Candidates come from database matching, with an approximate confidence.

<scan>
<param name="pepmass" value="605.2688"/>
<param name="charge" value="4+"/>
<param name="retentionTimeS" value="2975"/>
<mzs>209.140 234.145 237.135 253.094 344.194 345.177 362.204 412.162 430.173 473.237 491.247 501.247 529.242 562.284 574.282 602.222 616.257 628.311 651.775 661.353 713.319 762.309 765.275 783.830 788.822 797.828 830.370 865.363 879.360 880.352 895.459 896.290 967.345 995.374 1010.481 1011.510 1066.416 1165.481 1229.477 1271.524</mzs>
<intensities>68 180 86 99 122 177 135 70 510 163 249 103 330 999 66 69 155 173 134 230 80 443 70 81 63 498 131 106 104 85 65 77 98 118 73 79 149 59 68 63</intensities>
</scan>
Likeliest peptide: YEHVVSDYYDHDAYVAEQSK (0.99)
Calculated mass: 2417.0448 Da; Mass error: +0.5 ppm; Matched intensity: 79%; Bond coverage: 14 of 19; Taxon: Segatella baroniae; Observed mass: 2417.046 Da; Order taken from the database: Y1-H3, S6-D7, Y9-D10, S19-K20
Explained peaks: 209.140 -> int(HV-CO), 234.145 -> y2+, 237.135 -> int(HV), 253.094 -> int(DH), 344.194 -> y3-H2O+, 345.177 -> y3-NH3+, 362.204 -> y3+, 412.162 -> b3-H2O+, 430.173 -> b3+, 473.237 -> y4-H2O+, 491.247 -> y4+, 501.247 -> a4+, 529.242 -> b4+, 562.284 -> y5+, 628.311 -> b5+, 661.353 -> y6+, 713.319 -> y12++, 762.309 -> b12++, 788.822 -> b13-H2O++, 797.828 -> b13++, 830.370 -> b7+, 879.360 -> b14++, 895.459 -> y8+, 1010.481 -> y9+, 1271.524 -> b10+

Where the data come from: Sample origin: Segatella baroniae B14. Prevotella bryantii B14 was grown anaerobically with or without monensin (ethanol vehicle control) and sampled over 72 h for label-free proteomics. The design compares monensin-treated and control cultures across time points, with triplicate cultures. Experimental condition: strain: B14; material: cells; medium: M2-B. The peptides come from proteins digested with trypsin. The fragmentation method was HCD, and the measurements were made on Q Exactive HF.